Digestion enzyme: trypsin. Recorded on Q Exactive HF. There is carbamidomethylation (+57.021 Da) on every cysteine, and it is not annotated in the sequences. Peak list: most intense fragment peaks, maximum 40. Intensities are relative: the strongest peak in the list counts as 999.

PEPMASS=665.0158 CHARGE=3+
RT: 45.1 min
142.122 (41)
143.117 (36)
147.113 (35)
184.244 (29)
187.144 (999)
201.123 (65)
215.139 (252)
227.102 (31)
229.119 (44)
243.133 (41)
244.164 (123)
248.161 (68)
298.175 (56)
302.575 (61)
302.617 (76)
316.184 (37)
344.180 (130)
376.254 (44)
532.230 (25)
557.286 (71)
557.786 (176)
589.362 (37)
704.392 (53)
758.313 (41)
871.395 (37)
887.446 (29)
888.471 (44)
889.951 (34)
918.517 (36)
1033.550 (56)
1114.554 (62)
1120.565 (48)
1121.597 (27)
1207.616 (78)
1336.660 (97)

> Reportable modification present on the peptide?
The answer is no.

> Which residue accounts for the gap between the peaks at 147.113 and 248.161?
Gap: 101.048 | Match: threonine (T) | Residue mass: 101.048

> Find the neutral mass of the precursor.
Multiplying (m/z − 1.00728) by 3 gives a neutral mass of 1992.026 Da.

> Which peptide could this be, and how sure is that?
TITLEVESSDTIDNVKTK
Probability: 99%

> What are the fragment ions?
y1 = 147.11; a2 = 187.14; int EV-CO = 201.12; b2 = 215.14; int EV = 229.12; int LE = 243.13; y2 = 248.16; b3-H2O = 298.18; b3 = 316.18; int TLE = 344.18; y3 = 376.25; y5 = 589.36; y6 = 704.39; y16++ = 889.95; y8 = 918.52; y9 = 1033.55; y11 = 1207.62; y12 = 1336.66

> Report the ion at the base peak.
The ion a2 accounts for m/z 187.144: the first 2 residues (TI), charge 1+, minus CO.